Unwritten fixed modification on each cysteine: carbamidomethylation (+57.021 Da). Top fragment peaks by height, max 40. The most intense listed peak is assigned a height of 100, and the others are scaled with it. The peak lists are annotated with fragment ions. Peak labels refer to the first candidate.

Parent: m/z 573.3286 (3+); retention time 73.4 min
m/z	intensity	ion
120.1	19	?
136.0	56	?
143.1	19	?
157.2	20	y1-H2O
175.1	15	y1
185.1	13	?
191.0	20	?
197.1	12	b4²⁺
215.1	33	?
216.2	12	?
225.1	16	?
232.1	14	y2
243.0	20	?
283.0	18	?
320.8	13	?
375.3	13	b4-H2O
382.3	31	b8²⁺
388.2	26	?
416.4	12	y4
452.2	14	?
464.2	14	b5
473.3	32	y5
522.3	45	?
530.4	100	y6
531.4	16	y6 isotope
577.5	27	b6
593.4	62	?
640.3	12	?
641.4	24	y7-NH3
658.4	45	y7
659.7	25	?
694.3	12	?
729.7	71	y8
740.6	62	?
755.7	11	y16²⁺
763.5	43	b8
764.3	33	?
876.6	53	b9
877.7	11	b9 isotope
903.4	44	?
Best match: AHLAAIGELLAQGGAIGR
Confidence: very strong, 99%
Elemental formula: C75H128N24O22
Theoretical neutral mass: 1716.9635 Da
Matched intensity: 50%
Bonds covered: 13 of 17
From protein: YicC family protein (KEC54_11470, A0AAX3WPE8)
Residues: 240-257
Taxon: Methylorubrum extorquens
Measured neutral mass: 1716.964 Da

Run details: The analysed material came from Methylorubrum extorquens PA1. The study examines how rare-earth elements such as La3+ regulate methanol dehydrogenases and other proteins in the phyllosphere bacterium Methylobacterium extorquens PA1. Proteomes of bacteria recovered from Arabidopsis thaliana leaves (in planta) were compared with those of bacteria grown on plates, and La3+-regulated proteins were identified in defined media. Recorded for this sample: strain: PA1; material: bacterial cells. Cleavage enzyme: trypsin. The instrument was Orbitrap Fusion, and the fragmentation method was HCD. Expect fragment mass errors of up to 0.5 m/z.